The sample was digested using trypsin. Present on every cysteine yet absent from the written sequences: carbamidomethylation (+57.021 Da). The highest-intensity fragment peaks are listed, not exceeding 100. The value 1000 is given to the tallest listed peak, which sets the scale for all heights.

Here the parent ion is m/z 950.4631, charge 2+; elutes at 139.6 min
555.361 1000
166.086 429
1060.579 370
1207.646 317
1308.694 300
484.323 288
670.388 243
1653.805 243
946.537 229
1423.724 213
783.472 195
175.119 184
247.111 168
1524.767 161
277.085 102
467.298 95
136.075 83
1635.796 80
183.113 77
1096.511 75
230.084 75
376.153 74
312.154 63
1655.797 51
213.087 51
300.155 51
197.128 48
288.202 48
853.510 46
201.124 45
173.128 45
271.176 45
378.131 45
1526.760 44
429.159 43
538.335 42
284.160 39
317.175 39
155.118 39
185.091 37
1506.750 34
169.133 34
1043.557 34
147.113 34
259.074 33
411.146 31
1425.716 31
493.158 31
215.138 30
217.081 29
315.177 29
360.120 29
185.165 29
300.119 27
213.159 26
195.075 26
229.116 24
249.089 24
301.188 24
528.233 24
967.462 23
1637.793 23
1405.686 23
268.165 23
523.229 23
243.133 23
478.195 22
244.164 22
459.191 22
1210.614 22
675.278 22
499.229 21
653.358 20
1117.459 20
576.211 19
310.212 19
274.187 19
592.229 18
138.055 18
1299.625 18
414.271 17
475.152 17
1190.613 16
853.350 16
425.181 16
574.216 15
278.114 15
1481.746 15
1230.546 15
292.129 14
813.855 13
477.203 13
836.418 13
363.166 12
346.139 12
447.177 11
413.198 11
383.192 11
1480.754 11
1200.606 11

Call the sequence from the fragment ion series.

Precursor (2+) at m/z 950.4631: neutral mass 1898.912 Da.

Here is the y series, read from the C-terminus and starting from water plus a proton (19.018):
y1 175.119: +156.101 = R
y2 288.202: +113.083 = L/I
y4 484.323: +196.121 = a mass that would fit P + V
y5 555.361: +71.038 = A
y6 670.388: +115.027 = D
y7 783.472: +113.084 = L/I
y8 946.537: +163.065 = Y
y9 1060.579: +114.042 = N
y10 1207.646: +147.067 = F
y11 1308.694: +101.048 = T
y12 1423.724: +115.030 = D
y13 1524.767: +101.043 = T
y14 1653.805: +129.038 = E
Taking the last y ion from MH+ leaves 246.11 = a mass that would fit M(+15.99) + V

Here is the b series, read from the N-terminus and starting from a proton (1.007):
b2 247.111: +246.104 = a mass that would fit M(+15.99) + V
b3 376.153: +129.042 = E
b4 477.203: +101.050 = T
b5 592.229: +115.026 = D
b 1117.459: +525.230 = an unassigned stretch

Reading, N- to C-terminus: (246.104 Da)ETDTFNYLDA(196.121 Da)LR (unresolved stretches are given as masses). Any L could be I.

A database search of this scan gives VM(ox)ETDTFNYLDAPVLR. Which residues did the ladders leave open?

- VM(ox): calculated 246.104, observed 246.104
- PV: calculated 196.121, observed 196.121
Total: 1898.908 Da calculated, 1898.912 Da from the precursor.

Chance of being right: 99%
Fragment ions:
- imm. Y, 136.075
- int(PV-CO), 169.133
- y1, 175.119
- b2-CH4SO, 183.113
- int(VL-CO), 185.165
- int(PV), 197.128
- int(LD-CO), 201.124
- int(VL), 213.159
- int(TD), 217.081
- int(LD), 229.116
- b2, 247.111
- int(M(ox)E-CO), 249.089
- int(M(ox)E-H2O), 259.074
- int(APV), 268.165
- y2-NH3, 271.176
- int(M(ox)E), 277.085
- int(NY), 278.114
- y2, 288.202
- int(LDA), 300.155
- int(PVL), 310.212
- b3-CH4SO, 312.154
- int(M(ox)ET-H2O), 360.120
- int(TFN), 363.166
- b3, 376.153
- int(M(ox)ET), 378.131
- int(DAPV), 383.192
- int(FNY), 425.181
- b4-H2O, 459.191
- y4-NH3, 467.298
- b4, 477.203
- int(DTFN), 478.195
- y4, 484.323
- int(M(ox)ETD), 493.158
- b5-CH4SO, 528.233
- y5-NH3, 538.335
- y5, 555.361
- b5-H2O, 574.216
- b5, 592.229
- y6-NH3, 653.358
- y6, 670.388
- y7, 783.472
- y8, 946.537
- y9-NH3, 1043.557
- y9, 1060.579
- b9, 1117.459
- y10-NH3, 1190.613
- y10, 1207.646
- y11, 1308.694
- y12, 1423.724
- y13-H2O, 1506.750
- y13, 1524.767
- y14-H2O, 1635.796
- y14, 1653.805